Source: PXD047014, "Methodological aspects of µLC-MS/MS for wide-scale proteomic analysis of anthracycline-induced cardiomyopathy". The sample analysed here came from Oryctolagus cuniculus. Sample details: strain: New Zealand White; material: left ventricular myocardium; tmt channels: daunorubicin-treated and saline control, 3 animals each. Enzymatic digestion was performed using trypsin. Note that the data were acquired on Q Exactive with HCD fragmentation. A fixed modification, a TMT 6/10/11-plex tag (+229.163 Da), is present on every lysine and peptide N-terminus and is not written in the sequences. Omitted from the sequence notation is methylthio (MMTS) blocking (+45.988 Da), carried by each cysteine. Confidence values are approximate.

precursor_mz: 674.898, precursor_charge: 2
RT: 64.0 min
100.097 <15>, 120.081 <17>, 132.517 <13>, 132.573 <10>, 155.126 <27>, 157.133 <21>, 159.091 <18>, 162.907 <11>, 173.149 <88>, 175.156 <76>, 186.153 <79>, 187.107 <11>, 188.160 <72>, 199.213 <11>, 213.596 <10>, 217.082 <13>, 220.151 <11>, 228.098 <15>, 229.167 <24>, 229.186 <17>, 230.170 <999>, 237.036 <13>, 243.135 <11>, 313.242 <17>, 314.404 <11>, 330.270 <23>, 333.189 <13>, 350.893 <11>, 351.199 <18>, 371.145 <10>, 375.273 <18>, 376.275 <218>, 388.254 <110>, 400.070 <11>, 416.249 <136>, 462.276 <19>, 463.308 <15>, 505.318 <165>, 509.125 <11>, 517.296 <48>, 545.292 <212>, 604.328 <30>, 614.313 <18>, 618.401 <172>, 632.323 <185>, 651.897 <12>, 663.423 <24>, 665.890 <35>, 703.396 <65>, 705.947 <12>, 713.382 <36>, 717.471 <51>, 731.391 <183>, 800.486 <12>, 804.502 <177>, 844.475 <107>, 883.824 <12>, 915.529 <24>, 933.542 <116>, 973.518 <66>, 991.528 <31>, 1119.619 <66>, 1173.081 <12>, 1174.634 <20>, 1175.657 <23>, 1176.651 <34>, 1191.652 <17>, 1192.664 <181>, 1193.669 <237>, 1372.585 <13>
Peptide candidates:
#1 WESVIEK (confident, 99%)
Backbone bonds with an ion: 6 of 6
Precursor neutral mass: 1347.781 Da
Residues whose order the peaks leave open: none
Fragment assignments: {"Imm-W": 159.091, "SV internal": 187.107, "ES internal": 217.082, "tag ion": 230.170, "IE internal": 243.135, "y1": 376.275, "a1": 388.254, "b1": 416.249, "y2": 505.318, "a2": 517.296, "b2": 545.292, "a3": 604.328, "b3-H2O": 614.313, "y3": 618.401, "b3": 632.323, "precursor-H2O²⁺": 665.890, "a4": 703.396, "b4-H2O": 713.382, "y4": 717.471, "b4": 731.391, "y5": 804.502, "b5": 844.475, "y6-H2O": 915.529, "y6": 933.542, "b6": 973.518}